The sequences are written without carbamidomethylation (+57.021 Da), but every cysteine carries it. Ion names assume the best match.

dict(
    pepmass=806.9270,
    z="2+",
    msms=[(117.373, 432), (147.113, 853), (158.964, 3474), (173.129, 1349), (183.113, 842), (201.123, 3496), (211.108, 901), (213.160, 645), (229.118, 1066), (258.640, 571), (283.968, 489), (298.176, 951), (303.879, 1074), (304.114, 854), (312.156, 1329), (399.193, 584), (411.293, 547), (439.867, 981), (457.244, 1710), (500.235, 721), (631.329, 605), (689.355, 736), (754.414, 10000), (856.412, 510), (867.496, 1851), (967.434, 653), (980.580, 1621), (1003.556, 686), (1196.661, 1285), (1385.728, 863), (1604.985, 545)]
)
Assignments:
y1 147.113
y3 457.244
y6 754.414
y7 867.496
y8 980.580
y10 1196.661
b2 229.118
b2-H2O 211.108
b3-H2O 312.156
a2 201.123
internal IPS 298.176
internal TSD 304.114
Suggested sequence: EVTSDTLIPSLFYK (99%)
PTMs: none | Intensity explained: 61% | Protein: Uncharacterized protein (NVIE_015150, A0A060HKG3) | Protein positions: 46-59 | Protein's organism: Nitrososphaera viennensis | Observed mass: 1611.839 Da | Order not fixed by the main ion series: E1-V2, T3-S4, D5-T6, P9-L11, F12-Y13

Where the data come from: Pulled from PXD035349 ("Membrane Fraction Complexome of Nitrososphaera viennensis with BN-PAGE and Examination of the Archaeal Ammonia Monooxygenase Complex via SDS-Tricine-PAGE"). Organism(s): Nitrososphaera viennensis EN76. Sample details: strain: EN76; material: membrane fraction; medium: freshwater medium with ammonium chloride and pyruvate; setting: continuous bioreactor culture; extract: n-dodecyl-beta-D-maltoside solubilised membrane proteins, gel bands. Protease used: trypsin. The peptides were measured on Q Exactive HF. Charge deconvolution was applied to those fragments whose charge was readable.